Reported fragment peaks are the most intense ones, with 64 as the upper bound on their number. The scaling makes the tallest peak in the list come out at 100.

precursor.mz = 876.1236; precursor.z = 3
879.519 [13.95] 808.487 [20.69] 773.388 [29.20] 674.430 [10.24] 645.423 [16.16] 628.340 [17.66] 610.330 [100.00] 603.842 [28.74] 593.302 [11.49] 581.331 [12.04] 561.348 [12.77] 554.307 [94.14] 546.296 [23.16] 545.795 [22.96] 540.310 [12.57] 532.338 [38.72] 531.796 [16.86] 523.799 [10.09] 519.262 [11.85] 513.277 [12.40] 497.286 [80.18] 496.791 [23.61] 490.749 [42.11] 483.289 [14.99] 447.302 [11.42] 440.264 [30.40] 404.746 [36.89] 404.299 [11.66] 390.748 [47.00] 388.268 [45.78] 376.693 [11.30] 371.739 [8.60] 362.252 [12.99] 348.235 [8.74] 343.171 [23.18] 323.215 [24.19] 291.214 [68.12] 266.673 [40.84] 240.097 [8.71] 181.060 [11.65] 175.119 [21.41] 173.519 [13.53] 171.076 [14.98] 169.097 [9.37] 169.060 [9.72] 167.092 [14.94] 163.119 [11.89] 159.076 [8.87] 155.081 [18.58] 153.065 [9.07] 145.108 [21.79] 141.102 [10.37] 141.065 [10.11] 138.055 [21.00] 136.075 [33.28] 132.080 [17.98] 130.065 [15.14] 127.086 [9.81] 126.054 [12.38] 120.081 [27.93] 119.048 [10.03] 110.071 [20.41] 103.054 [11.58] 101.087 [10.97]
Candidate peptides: {"(itraq4)-K(itraq4)DLYANNVLSGGTTMYPGIAD(-h2o)R": "fairly high"}
PTMs: an iTRAQ 4-plex tag on the N-terminus, an iTRAQ 4-plex tag on K1 and dehydration on D21
Chemical formula: C110[13C]6H184N30[15N]2O35S
Precursor error: +1.0 ppm
Explained intensity: 53%
Backbone bonds with an ion: 12 of 21
Precursor neutral mass: 2625.349 Da
Fragment ions: y6 at 610.33, b7^2+ at 554.31, b6^2+ at 497.29, b2^2+ at 266.67, b2 at 532.34, b4^2+ at 404.75, imm(Y) at 136.08, b5^2+ at 440.26, y7 at 773.39, b8^2+ at 603.84, b3^2+ at 323.22, y3 at 343.17, b7-NH3^2+ M+1 at 546.30, b7-NH3^2+ at 545.80, y1 at 175.12, b4 at 808.49, internal-PG at 155.08, b3 at 645.42, b5 at 879.52, y5 at 513.28, y6-NH3 at 593.30, internal-AD(-h2o)-CO at 141.07, internal-PG-CO at 127.09, internal-AD(-h2o) at 169.06, internal-GT at 159.08

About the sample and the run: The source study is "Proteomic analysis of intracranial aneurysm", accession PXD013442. The sample is from Homo sapiens. Pooled tissue disrupted in liquid nitrogen, lysed in 0.5% SDS/100 mM TEAB, BCA assay; serum pooled and depleted with MARS-14 column; iTRAQ labelling; LC-MS/MS on LTQ Orbitrap. Proteins were cut into peptides with trypsin. For these measurements the instrument was LTQ Orbitrap and fragmentation was done by HCD.